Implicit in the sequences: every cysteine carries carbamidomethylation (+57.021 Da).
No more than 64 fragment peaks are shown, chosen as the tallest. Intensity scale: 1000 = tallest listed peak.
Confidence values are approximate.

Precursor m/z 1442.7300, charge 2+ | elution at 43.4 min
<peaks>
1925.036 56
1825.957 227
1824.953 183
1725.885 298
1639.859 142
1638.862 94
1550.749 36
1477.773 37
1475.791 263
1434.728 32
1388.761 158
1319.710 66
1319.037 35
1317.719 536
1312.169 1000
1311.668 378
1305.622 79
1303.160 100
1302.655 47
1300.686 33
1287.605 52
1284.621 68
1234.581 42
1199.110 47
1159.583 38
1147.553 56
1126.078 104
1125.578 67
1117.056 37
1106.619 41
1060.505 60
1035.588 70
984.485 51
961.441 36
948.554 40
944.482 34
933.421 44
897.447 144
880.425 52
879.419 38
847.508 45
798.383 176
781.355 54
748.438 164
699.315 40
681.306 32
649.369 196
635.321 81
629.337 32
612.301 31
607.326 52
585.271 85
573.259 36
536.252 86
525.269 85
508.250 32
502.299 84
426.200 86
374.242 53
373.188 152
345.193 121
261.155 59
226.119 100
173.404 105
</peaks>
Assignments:
mz,ion
261.155,y2
374.242,y3
502.299,y4
649.369,y5
748.438,y6
847.508,y7
948.554,y8
1035.588,y9
1106.619,y10
1317.719,y12
1388.761,y13
1475.791,y14
1638.862,y15
1725.885,y16
1824.953,y17
1125.578,y21++
1199.110,y22++
1311.668,y25++
635.321,b6
961.441,b9
1060.505,b10
1159.583,b11
1300.686,y12-NH3
1117.056,y21-NH3++
1302.655,y25-H2O++
1303.160,y25-NH3++
607.326,a6
226.119,internal PGA
373.188,internal PGAF
426.200,internal PDNV
525.269,internal PDNVV
585.271,internal PGAFPD
612.301,internal PDNVVS
1126.078,y21++ M+1
1312.169,y25++ M+1
1639.859,y15 M+1
1825.957,y17 M+1
Likeliest peptide: YVPGAFPDNVVSYSAPNASTVVFQLNK
Match confidence: 99%
Lower-ranked matches: -
Share of listed intensity explained: 76% | Protein: Periplasmic oligopeptide-binding protein (oppA, A0A0D8FXN5) | Taxon: Ferrimicrobium acidiphilum | Observed mass: 2883.445 Da | Specificity: one end was not made by the enzyme

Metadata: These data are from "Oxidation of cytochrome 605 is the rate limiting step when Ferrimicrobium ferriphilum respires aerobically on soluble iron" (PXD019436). Species sampled: Ferrimicrobium acidiphilum DSM 19497. Conditions of this sample: strain: DSM 19497; material: cells. The peptides come from proteins digested with trypsin. Spectra were recorded on Orbitrap Fusion using HCD fragmentation.